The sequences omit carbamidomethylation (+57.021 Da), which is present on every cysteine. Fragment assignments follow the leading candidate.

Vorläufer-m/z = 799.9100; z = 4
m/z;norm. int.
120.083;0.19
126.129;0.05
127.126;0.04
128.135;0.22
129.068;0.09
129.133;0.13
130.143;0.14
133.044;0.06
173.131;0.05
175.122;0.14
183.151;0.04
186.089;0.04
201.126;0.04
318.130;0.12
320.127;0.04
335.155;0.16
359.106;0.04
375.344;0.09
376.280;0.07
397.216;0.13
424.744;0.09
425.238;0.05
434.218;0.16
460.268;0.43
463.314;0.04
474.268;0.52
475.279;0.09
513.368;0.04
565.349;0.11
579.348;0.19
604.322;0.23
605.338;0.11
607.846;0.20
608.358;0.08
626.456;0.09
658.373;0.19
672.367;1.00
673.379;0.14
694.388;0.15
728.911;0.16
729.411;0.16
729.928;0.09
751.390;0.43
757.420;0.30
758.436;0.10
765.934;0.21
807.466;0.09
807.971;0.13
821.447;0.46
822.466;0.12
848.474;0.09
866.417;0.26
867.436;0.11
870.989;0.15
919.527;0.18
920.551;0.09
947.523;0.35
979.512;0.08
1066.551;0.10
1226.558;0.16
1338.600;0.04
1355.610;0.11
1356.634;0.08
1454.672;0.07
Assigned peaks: 120.083 is immonium F, 133.044 is immonium C(cam), 175.122 is y1, 318.130 is y2-NH3, 320.127 is DFG internal, 335.155 is y2, 434.218 is y3, 474.268 is b9 2+, 604.322 is y5, 673.379 is b12 2+, 729.928 is b13 2+, 751.390 is b7, 758.436 is b14 2+, 822.466 is b15 2+, 866.417 is y7, 867.436 is y23 3+, 947.523 is b9, 979.512 is y8, 1066.551 is y9, 1226.558 is y10, 1338.600 is y11-NH3, 1355.610 is y11, 1454.672 is y12
Likeliest peptide: (ac)-RAQAQPGVPLRELGQVVECSLDFGLVCR
How sure: 0.99
Modifications: acetylation on the N-terminus | Elemental formula: C137H226N42O42S2 | Precursor error: -5.4 ppm | Intensity explained: 38% | Bond coverage: 17 of 27 | Protein: Mucin-5B (MUC5B, Q9HC84) | Taxon: Homo sapiens | Observed mass: 3195.611 Da | Order not fixed by the main ion series: R1-Q5, P6-G7, V8-P9, L10-E12, D22-F23, G24-L25

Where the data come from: The sample was sourced from Homo sapiens. Sample conditions: material: induced sputum supernatant. Fragmentation = HCD.